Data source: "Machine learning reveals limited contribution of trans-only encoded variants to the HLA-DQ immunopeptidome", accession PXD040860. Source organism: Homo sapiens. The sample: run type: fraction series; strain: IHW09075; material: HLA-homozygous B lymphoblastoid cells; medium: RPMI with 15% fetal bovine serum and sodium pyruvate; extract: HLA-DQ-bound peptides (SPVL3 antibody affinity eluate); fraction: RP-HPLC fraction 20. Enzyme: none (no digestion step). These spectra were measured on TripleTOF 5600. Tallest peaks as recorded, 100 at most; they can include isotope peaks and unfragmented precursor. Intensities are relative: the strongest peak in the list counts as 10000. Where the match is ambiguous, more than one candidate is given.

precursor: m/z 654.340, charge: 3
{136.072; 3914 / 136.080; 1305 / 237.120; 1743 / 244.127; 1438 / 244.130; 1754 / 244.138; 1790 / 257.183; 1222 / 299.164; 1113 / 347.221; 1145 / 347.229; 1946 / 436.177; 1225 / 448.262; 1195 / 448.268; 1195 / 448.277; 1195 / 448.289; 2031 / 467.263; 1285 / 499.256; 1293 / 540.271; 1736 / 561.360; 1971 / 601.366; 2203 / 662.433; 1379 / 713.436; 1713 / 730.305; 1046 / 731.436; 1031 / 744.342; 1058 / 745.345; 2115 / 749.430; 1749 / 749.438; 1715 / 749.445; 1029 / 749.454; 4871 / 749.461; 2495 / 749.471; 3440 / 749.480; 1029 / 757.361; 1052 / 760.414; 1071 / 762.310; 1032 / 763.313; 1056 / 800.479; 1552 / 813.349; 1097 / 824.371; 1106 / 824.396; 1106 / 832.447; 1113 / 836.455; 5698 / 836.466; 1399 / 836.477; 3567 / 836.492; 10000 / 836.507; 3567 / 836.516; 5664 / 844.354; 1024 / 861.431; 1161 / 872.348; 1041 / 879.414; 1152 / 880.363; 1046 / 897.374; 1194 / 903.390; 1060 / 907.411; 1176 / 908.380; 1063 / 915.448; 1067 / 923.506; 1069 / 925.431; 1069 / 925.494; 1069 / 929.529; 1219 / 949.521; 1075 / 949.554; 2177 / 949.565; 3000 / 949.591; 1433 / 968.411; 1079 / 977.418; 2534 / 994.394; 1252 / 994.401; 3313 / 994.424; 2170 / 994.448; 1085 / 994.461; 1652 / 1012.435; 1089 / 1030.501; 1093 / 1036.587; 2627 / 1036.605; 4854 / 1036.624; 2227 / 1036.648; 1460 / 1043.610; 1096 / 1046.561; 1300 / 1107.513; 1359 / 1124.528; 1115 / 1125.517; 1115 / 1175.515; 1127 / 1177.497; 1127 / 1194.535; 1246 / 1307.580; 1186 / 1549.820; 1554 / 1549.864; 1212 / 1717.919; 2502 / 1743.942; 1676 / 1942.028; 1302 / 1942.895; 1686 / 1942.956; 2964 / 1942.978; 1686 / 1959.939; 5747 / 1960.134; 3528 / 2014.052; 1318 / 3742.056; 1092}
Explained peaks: y3 +LSK 347.229; y4 +T 448.277; y5 +L 561.360; y7 +ST 749.438; y8 +S 836.477; y9 +L 949.554; y10 +S 1036.587; y16 1717.919; b7 762.310; b9 +YS 1012.435; b10 +L 1125.517; b14(2+) 757.361; y7-H2O 731.436; b8-NH3 908.380; b9-H2O 994.401; b10-H2O 1107.513; b11-H2O 1194.535
Sequence: QDSKDSTYSLSSTLTLSK
Assignment confidence: 0.99
Molecular formula: C82H137N21O34 | Theoretical neutral mass: 1959.9637 Da | Matched intensity: 16% | Bonds covered: 9 of 17 | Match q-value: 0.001 | Precursor neutral mass: 1959.998 Da | Residues whose order the peaks leave open: Q1-D2, S3-T7, S12-T13, L16-K18